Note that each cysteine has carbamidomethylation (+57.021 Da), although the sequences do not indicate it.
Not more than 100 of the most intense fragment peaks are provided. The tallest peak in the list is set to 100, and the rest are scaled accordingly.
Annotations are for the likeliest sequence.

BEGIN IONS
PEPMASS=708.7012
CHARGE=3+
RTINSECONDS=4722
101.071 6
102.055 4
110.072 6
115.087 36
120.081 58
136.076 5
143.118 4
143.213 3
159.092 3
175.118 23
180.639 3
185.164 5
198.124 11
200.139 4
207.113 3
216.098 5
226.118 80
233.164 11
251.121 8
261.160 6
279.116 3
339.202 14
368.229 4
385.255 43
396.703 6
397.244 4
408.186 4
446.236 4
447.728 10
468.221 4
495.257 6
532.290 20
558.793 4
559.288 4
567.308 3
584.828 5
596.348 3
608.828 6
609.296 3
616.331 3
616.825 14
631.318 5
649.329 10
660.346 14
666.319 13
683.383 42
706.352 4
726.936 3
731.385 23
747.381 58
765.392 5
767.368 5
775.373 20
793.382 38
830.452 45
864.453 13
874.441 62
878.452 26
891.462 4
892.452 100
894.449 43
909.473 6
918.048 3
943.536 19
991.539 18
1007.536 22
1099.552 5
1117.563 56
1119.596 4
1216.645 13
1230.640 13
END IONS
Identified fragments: y1 +R 175.12, y3 +PI 385.26, y4 +M[+15.9949] 532.29, y5 +Q 660.35, y6 +S 747.38, y7 +F 894.45, y7 2+ 447.73, y8 +L 1007.54, y10 2+ +PQ 616.83, b6 649.33, b7 +G 706.35, b8 +S 793.38, b9 +V 892.45, b10 2+ +P 495.26, b11 +Q 1117.56, b11 2+ 559.29, b12 +L 1230.64, y3-NH3 368.23, y5-CH4SO 596.35, y6-CH4SO 683.38, y7-CH4SO 830.45, y8-CH4SO 943.54, y10-CH4SO 2+ 584.83, b6-H2O 631.32, b8-H2O 775.37, b9-H2O 874.44, b11-H2O 1099.55, a8 765.39, a9 864.45, int PQ-CO 198.12, int SQ 216.10, int PQ 226.12, int LF-CO 233.16, int LF 261.16, int PQL 339.20, imm(Q) 101.07, imm(H) 110.07, imm(F) 120.08
Likeliest peptide: [-17.0265]-QTLVSHGSVPQLFSQM[+15.9949]PIR
Estimated confidence: 0.98
PTMs: cyclisation to pyroglutamate on the N-terminus and oxidation on M16
Calculated mass: 2123.0834 Da
Precursor mass error: -0.7 ppm
Bond coverage: 12 of 18
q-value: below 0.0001
Taxon: Mus musculus

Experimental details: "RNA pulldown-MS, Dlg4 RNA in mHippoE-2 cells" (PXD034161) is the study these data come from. The specimen is from Mus musculus. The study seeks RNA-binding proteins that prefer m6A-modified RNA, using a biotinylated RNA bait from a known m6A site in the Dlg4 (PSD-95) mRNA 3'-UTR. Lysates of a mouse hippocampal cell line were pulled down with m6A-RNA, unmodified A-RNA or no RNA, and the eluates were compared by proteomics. Recorded for this sample: strain: mHippoE-2; material: hippocampal cell line lysate; extract: RNA pulldown, streptavidin-agarose, biotin elution. The protein sample was treated with trypsin for digestion. Data were collected on Q Exactive HF.